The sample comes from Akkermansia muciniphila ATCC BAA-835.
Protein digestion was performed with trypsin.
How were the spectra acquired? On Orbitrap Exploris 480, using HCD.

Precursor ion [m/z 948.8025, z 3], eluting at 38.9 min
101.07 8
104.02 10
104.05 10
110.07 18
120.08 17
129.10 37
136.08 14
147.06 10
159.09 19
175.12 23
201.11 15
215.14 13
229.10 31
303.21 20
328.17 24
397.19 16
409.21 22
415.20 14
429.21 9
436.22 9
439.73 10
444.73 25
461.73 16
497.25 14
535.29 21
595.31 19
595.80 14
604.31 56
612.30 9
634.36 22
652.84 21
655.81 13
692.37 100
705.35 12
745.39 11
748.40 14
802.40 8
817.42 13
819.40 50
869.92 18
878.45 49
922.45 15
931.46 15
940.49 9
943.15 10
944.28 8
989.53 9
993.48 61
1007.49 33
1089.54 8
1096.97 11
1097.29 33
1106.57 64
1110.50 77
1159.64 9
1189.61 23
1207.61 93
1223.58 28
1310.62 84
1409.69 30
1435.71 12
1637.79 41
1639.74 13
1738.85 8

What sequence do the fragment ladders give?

With m/z 948.8025 and charge 3+, the precursor has a neutral mass of 2843.386 Da.

Reading from the C-terminal end, the y series starts at water plus a proton (19.018):
y1 175.12: +156.10 = R
y2 303.21: +128.09 = K
y? 692.37: +389.16 = a gap (residues unknown)
y? 878.45: +186.08 = W
y? 1007.49: +129.04 = E
y? 1110.50: +103.01 = C
y? 1223.58: +113.08 = L/I
y? 1310.62: +87.04 = S
y? 1409.69: +99.07 = V
y? 1637.79: +228.10 = a gap that fits D + L/I, or E + V, or M + P, or N + N (order open)
y? 1738.85: +101.06 = T
Remaining mass between the last y ion and MH+: 1105.54 = a gap (residues unknown)

The b series goes from the N-terminus, and its starting value is a proton (1.007):
b? 436.22: +435.21 = a gap (residues unknown)
b? 535.29: +99.07 = V
b? 634.36: +99.07 = V
b? 748.40: +114.04 = N
b? 922.45: +174.05 = a gap that fits A + C, or S + S (order open)
b? 993.48: +71.03 = A
b? 1106.57: +113.09 = L/I
b? 1207.61: +101.04 = T
b? 1435.71: +228.10 = a gap that fits D + L/I, or E + V, or M + P, or N + N (order open)

Result: {435.21}VVN{174.05}ALT{228.10}VSLCEW{389.16}KR, incomplete where a mass is shown. Leu and Ile weigh the same, so both are written L.

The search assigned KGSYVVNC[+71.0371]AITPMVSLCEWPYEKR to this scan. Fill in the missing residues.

435.21 Da is KGSY, whose residues add up to 435.212.
174.05 Da is C[+71.0371], whose residues add up to 174.046.
228.10 Da is PM, whose residues add up to 228.093.
389.16 Da is PYE, whose residues add up to 389.159.
Total: 2843.381 Da calculated, 2843.386 Da from the precursor.

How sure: good
Labelled peaks: 692.37 -> y(5) | 1207.61 -> b(11) | 1310.62 -> y(10) | 1110.50 -> y(8) | 1106.57 -> b(10) | 993.48 -> b(9) | 604.31 -> b(11)++ | 819.40 -> y(13)++ | 878.45 -> y(6) | 1637.79 -> y(13) | 1007.49 -> y(7) | 229.10 -> PM internal | 1409.69 -> y(11) | 1223.58 -> y(9) | 328.17 -> PMV internal | 175.12 -> y(1) | 1189.61 -> b(11)-H2O | 634.36 -> b(6) | 652.84 -> b(12)++ | 535.29 -> b(5) | 303.21 -> y(2) | 159.09 -> immonium W | 869.92 -> y(14)++ | 461.73 -> b(8)++ | 201.11 -> PM-CO internal | 922.45 -> b(8) | 415.20 -> PMVS internal | 748.40 -> b(7) | 497.25 -> b(9)++ | 595.80 -> b(11)-NH3++ | 136.08 -> immonium Y | 215.14 -> IT internal | 1435.71 -> b(13) | 705.35 -> y(11)++ | 439.73 -> y(6)++ | 104.05 -> immonium M | 436.22 -> b(4) | 612.30 -> y(9)++ | 429.21 -> TPMV internal | 802.40 -> b(15)-H2O++ | 1738.85 -> y(14) | 1089.54 -> b(10)-NH3